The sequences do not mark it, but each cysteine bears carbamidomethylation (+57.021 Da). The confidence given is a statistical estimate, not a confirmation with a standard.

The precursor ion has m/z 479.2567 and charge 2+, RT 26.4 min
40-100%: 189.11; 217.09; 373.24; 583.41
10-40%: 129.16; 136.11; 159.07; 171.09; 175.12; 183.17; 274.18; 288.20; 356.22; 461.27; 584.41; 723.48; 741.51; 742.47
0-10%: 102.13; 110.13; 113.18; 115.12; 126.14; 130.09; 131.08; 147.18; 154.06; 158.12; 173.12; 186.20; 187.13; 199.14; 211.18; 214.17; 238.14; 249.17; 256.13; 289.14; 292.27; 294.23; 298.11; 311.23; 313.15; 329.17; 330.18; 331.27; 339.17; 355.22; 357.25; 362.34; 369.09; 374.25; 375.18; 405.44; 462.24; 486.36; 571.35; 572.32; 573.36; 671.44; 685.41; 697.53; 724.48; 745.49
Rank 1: SEGTPIPTR
Confidence: secure
Mods: none; Chemical formula: C40H68N12O15; Precursor mass error: +6.4 ppm; Intensity explained: 57%; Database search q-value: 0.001; From protein: Uncharacterized protein (Tb10.61.0540, Q387T8); Residues: 3-11; Residues whose order the peaks leave open: S1-E2, P7-T8
Matched peaks: y_1-NH3 (158.12), y_1 (175.12), a_2 (189.11), b_2-H2O (199.14), b_2 (217.09), b_3-H2O (256.13), b_3 (274.18), y_3-H2O (355.22), y_3-NH3 (356.22), y_7-H2O 2+ (362.34), y_3 (373.24), y_3 isotope (374.25), y_4 (486.36), y_5 (583.41), y_5 isotope (584.41), y_7-H2O (723.48), y_7 (741.51), y_7 isotope (742.47)

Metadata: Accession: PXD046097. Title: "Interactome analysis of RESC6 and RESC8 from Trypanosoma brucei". Derived from Trypanosoma brucei. For digestion, trypsin was used. The instrument was Orbitrap Fusion Lumos, and the fragmentation method was HCD. The fragment scans are low resolution (about ±0.5 m/z).